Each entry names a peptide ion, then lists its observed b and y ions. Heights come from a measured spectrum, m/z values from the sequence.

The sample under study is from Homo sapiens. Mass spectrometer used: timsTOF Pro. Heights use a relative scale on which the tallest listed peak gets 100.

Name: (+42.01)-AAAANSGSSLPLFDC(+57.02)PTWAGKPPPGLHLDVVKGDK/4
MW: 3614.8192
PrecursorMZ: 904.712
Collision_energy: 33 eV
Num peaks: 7
256.129 85 b3+
327.166 100 b4+
441.209 71 b5+
672.295 85 b8+
760.420 72 y7+
872.411 18 b10+
1471.827 95 y14+

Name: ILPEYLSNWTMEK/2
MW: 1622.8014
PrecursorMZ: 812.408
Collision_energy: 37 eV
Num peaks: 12
407.196 89 y3+
453.271 35 b4+
508.244 46 y4+
616.334 76 b5+
694.323 43 y5+
808.366 34 y6+
895.398 100 y7+
1008.482 11 y8+
1171.545 57 y9+
1217.620 22 b10+
1300.588 39 y10+
1397.641 37 y11+

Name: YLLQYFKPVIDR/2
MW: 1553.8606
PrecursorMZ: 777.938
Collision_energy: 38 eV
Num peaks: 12
277.155 58 b2+
390.239 60 b3+
403.230 77 y3+
518.297 62 b4+
599.351 59 y5+
681.361 10 b5+
727.446 67 y6+
874.515 100 y7+
1037.578 53 y8+
1165.636 36 y9+
1278.720 34 y10+
1380.756 19 b11+

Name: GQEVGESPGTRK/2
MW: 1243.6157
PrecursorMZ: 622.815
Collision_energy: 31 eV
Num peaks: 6
315.130 100 b3+
414.198 89 b4+
471.220 79 b5+
831.432 63 y8+
930.500 61 y9+
942.416 80 b10+

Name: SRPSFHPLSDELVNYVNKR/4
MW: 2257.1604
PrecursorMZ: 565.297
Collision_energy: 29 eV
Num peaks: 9
417.257 68 y3+
505.264 57 b9++
516.325 86 y4+
562.778 48 b10++
575.294 50 b5+
627.299 100 b11++
712.353 43 b6+
793.432 67 y6+
1134.627 51 y9+

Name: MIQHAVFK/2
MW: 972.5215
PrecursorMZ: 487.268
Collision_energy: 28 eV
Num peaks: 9
373.190 36 b3+
393.250 45 y3+
464.287 72 y4+
510.249 16 b4+
581.286 100 b5+
601.346 67 y5+
680.355 31 b6+
729.404 57 y6+
842.488 44 y7+

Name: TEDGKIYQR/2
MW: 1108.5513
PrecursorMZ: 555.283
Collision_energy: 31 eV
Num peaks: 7
403.146 86 b4+
466.241 82 y3+
579.325 35 y4+
644.325 29 b6+
707.420 38 y5+
764.441 57 y6+
879.468 100 y7+

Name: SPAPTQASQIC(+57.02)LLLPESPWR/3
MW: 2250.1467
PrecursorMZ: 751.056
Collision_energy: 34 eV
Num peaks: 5
353.182 40 b4+
386.193 68 y6++
899.469 100 y15++
998.520 42 y17++
1034.038 58 y18++

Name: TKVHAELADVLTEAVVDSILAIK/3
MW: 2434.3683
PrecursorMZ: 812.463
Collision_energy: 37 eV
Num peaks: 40
260.197 26 y2+
329.218 37 b3+
331.234 22 y3+
390.224 54 b7++
444.318 53 y4+
466.277 26 b4+
479.303 45 y9++
483.256 86 b9++
514.821 26 y10++
532.790 56 b10++
537.314 11 b5+
557.402 11 y5+
589.332 71 b11++
639.856 52 b12++
644.434 20 y6+
666.357 15 b6+
704.378 33 b13++
739.896 81 b14++
759.461 61 y7+
779.441 5 b7+
789.430 14 b15++
793.456 16 y15++
838.965 19 b16++
850.478 18 b8+
858.529 100 y8+
896.478 27 b17++
957.598 51 y9+
965.505 20 b9+
996.536 26 b19++
1028.635 47 y10+
1053.078 46 b20++
1064.573 33 b10+
1088.597 22 b21++
1145.139 38 b22++
1157.678 14 y11+
1177.658 59 b11+
1258.725 39 y12+
1278.705 15 b12+
1371.809 5 y13+
1407.748 5 b13+

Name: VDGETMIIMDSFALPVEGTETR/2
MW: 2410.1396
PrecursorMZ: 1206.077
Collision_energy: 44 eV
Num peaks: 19
506.257 90 y4+
563.278 71 y5+
692.321 11 y6+
746.339 13 b7+
859.423 10 b8+
888.442 100 y8+
990.463 10 b9+
1001.526 61 y9+
1072.563 47 y10+
1105.490 44 b10+
1192.522 71 b11+
1219.632 28 y11+
1306.664 49 y12+
1339.591 47 b12+
1410.628 23 b13+
1421.691 34 y13+
1523.712 14 b14+
1552.731 59 y14+
1665.815 28 y15+